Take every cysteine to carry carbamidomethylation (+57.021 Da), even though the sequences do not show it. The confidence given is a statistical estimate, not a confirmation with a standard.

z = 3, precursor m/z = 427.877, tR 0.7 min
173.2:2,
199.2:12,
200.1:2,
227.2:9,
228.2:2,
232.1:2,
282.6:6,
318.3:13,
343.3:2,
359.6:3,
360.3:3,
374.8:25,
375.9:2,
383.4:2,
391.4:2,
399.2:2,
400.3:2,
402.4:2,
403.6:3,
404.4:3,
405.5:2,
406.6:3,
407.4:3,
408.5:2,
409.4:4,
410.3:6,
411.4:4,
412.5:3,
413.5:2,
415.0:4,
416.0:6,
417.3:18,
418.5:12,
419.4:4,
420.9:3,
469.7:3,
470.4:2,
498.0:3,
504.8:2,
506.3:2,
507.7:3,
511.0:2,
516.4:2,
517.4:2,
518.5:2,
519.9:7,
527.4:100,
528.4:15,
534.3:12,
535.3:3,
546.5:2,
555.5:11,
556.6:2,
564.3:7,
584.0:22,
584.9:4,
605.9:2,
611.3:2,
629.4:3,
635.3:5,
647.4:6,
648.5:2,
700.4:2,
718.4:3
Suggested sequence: ATDFVLAM[+15.9949]GQGR (confident, 99%)
Modified residues: oxidation on M8
Calculated mass: 1280.6183 Da
Explained intensity: 29%
Cleavages seen: 8 of 11
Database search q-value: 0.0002
Order taken from the database: D3-V5, G11-R12
Matched peaks: {"y2": 232.1, "y3": 360.3, "y4": 417.3, "y5": 564.3, "y6": 635.3, "y6^2": 318.3, "y7^2": 374.8, "y10^2": 555.5, "y11^2": 605.9, "b2": 173.2, "b5": 534.3, "b6": 647.4, "b7": 718.4, "b6-18": 629.4, "b5 M+1": 535.3, "b6 M+1": 648.5}

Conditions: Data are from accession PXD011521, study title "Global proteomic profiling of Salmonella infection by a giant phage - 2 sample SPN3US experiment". Digestion enzyme: trypsin. Tandem mass spectra were obtained on LTQ Orbitrap Velos. The fragment scans are low resolution (about ±0.5 m/z).